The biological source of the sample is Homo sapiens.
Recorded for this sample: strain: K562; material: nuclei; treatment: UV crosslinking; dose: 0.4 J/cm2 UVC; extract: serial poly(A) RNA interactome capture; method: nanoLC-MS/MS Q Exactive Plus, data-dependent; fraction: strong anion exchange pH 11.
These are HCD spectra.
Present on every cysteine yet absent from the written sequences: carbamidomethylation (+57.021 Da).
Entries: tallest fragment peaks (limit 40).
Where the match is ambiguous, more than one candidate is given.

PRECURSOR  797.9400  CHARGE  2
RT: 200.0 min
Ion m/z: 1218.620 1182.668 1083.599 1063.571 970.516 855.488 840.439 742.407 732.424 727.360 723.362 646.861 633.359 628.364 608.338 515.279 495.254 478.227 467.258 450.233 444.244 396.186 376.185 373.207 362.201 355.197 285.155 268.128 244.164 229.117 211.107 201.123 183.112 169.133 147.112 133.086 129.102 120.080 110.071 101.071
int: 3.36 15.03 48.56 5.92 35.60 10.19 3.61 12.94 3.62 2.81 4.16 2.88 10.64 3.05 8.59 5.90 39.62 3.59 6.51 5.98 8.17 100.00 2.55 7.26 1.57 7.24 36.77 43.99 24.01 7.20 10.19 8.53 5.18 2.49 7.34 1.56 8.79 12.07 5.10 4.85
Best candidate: [Carbamyl]-IAGQVLDINLAAEPK
Estimated confidence: 99%
Theoretical neutral mass: 1593.8726 Da | Precursor error: -4.5 ppm | Matched intensity: 77% | Source protein: Heterogeneous nuclear ribonucleoproteins C1/C2 (HNRNPC, P07910) | Residues: 75-89 | Neutral mass: 1593.865 Da | Order not shown by the fragments: I1-G3
Fragment assignments:
ion	m/z
b4-NH3	396.19
y10	1083.60
b5-NH3	495.25
b3	285.16
y9	970.52
y2	244.16
y11	1182.67
y7	742.41
y8	855.49
a1	129.10
b6-NH3	608.34
internal LD-CO	201.12
y4	444.24
y1	147.11
y3	373.21
y3-H2O	355.20
internal LD	229.12
b10-NH3	1063.57
y5	515.28
immonium Q	101.07
b7-NH3	723.36
y6	628.36
y12-H2O^2	646.86